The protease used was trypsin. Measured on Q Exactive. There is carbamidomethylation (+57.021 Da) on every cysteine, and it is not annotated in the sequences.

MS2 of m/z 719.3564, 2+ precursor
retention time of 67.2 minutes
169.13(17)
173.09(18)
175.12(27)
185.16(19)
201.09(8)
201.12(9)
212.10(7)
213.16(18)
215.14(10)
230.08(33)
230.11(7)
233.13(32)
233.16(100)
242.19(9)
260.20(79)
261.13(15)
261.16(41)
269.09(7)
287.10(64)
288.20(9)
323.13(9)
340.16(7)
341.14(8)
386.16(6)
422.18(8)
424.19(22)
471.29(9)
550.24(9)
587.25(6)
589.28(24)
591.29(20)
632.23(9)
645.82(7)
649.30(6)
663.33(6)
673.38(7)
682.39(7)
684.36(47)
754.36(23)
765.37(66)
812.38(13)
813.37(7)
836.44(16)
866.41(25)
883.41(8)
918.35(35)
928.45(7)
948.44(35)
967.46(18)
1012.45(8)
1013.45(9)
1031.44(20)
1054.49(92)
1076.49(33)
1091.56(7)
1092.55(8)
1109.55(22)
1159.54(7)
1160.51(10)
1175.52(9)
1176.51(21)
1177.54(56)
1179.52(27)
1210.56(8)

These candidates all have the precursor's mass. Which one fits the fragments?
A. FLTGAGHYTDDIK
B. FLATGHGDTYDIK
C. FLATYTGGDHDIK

A.

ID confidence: very high, 99%
Annotation:
* 212.10 = int(TGA-H2O)
* 230.11 = int(TGA)
* 233.16 = a2
* 242.19 = y2-H2O
* 260.20 = y2
* 261.16 = b2
* 589.28 = y11^2
* 591.29 = y5
* 645.82 = y12^2
* 754.36 = y6
* 948.44 = b9
* 1076.49 = y10
* 1159.54 = y11-H2O
* 1160.51 = b11-H2O
* 1177.54 = y11